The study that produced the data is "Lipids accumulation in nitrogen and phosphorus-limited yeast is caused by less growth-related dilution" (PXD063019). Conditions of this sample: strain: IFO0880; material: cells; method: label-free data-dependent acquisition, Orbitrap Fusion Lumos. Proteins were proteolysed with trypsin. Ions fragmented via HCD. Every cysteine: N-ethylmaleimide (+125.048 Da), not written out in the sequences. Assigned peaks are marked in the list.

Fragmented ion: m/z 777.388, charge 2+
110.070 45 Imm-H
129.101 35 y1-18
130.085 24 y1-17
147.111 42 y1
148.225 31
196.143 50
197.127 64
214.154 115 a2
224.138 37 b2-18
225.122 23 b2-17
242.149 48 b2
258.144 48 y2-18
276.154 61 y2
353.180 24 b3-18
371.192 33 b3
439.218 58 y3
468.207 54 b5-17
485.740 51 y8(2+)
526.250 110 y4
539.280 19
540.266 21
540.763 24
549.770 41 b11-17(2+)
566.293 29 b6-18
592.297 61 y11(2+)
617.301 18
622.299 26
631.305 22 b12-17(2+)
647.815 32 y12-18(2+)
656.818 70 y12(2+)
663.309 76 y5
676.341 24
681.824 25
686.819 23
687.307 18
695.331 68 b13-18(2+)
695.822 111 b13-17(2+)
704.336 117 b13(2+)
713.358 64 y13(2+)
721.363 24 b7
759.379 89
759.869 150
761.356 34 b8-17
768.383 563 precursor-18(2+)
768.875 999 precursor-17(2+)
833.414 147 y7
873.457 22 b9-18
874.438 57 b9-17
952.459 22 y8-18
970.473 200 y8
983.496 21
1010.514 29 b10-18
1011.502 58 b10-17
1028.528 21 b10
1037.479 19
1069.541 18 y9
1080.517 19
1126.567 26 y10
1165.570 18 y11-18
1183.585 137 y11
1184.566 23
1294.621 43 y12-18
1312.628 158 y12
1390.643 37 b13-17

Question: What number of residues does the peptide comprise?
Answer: The peptide is 14 residues long.

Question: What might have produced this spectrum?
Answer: QLEGGVHGLHSYEK
ID confidence: 99%

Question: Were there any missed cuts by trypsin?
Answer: None were missed.

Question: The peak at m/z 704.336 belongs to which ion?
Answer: m/z 704.336 corresponds to b13(2+), i.e. the first 13 residues (QLEGGVHGLHSYE), charge 2+.

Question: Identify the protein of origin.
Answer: Inosine-5'-monophosphate dehydrogenase (FGENESH: predicted gene_1.27, A0A0K3CAJ2, Rhodotorula toruloides), residues 515 to 528 (other genes whose proteins hold it: 3).